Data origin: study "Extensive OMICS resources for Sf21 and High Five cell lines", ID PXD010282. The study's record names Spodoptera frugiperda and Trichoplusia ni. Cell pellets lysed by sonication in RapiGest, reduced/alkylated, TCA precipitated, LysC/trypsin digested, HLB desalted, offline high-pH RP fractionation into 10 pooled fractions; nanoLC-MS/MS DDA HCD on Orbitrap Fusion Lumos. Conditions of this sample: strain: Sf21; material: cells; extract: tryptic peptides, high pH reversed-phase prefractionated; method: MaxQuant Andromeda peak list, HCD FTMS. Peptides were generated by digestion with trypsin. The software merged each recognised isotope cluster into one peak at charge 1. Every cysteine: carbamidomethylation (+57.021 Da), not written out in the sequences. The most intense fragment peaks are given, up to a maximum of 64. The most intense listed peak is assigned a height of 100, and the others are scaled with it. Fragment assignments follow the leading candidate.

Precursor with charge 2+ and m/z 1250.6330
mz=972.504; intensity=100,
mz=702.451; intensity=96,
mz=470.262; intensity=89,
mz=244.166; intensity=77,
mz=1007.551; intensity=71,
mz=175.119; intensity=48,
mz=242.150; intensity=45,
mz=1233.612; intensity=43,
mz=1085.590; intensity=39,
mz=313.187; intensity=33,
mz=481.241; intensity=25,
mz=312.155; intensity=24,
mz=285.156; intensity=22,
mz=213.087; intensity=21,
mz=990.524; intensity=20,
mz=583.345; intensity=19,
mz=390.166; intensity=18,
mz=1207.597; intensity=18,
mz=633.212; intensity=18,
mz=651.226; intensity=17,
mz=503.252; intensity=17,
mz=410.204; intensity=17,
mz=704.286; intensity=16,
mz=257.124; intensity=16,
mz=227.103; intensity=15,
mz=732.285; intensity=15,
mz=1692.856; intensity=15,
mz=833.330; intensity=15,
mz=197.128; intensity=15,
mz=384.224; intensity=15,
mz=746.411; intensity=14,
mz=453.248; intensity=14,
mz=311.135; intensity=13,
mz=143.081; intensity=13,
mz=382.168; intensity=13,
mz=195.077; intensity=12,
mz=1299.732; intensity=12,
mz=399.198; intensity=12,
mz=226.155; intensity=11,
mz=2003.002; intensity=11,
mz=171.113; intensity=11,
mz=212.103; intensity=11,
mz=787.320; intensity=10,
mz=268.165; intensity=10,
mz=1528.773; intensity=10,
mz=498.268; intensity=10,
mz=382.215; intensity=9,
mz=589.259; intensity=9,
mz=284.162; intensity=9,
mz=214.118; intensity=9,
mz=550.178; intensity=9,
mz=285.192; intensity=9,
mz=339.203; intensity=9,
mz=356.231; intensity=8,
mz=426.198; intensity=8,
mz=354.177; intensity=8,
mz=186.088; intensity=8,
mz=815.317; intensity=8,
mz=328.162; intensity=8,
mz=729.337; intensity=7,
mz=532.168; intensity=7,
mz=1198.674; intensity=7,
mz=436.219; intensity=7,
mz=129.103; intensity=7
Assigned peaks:
244.17  y(2) +PK
470.26  y(4) +PE
583.35  y(5) +L
746.41  y(6) +Y
972.50  y(8) +PE
1085.59  y(9) +L
1198.67  y(10) +I
1299.73  y(11) +T
2003.00  y(17)
143.08  b(2) +AA
242.15  b(3) +V
313.19  b(4) +A
384.22  b(5) +A
498.27  b(6) +N
1528.77  b(15)
129.10  y(1)-H2O
226.16  y(2)-H2O
481.24  b(6)-NH3
285.19  a(4)
356.23  a(5)
257.12  internal AAN
312.16  internal PDV
354.18  internal AANP
390.17  internal PEY
426.20  internal NPDV
503.25  internal LPEY
589.26  internal PDVYN
704.29  internal PDVYND
ID: AAVAANPDVYNDTILPEYLPEPK (high)
Calculated mass: 2499.2533 Da | Share of listed intensity explained: 50% | Bond coverage: 13 of 22 | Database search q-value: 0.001 | Observed mass: 2499.251 Da